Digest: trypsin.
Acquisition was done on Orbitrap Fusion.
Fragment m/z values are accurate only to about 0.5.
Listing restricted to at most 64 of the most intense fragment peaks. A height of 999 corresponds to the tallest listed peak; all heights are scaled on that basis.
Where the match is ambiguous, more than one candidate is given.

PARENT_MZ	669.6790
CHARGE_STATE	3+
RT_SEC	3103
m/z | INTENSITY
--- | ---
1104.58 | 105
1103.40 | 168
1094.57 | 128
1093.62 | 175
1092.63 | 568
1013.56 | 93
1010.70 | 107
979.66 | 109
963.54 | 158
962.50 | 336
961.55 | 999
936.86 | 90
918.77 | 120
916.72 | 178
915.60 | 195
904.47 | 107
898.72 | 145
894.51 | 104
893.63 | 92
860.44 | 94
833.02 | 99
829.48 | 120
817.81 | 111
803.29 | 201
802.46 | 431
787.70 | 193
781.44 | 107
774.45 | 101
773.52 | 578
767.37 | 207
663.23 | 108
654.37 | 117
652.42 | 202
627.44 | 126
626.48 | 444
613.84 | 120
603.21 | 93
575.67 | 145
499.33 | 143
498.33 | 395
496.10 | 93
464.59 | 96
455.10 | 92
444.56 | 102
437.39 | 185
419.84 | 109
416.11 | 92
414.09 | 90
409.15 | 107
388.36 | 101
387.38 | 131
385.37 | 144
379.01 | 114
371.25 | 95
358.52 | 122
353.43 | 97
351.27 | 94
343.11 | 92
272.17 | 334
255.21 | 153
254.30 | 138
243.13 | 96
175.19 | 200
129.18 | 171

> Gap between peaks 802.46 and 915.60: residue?
The peaks are 113.14 apart, matching leucine or isoleucine (L/I) with residue mass 113.08.

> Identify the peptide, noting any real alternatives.
VKDEAMQIMGMFQILPR
Match probability: 99%

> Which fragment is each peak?
175.19	y1+
255.21	y2-NH3+
272.17	y2+
385.37	y3+
387.38	y6++
498.33	y4+
499.33	y4+ isotope
626.48	y5+
627.44	y5+ isotope
773.52	y6+
774.45	y6+ isotope
802.46	b7+
803.29	b7+ isotope
833.02	y14++
904.47	y7+
915.60	b8+
961.55	y8+
962.50	y8+ isotope
1092.63	y9+
1093.62	y9+ isotope

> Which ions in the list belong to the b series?
b7 and b8.

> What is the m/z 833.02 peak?
m/z 833.02 is due to y14++, that is, the last 14 residues (EAMQIMGMFQILPR), charge 2+.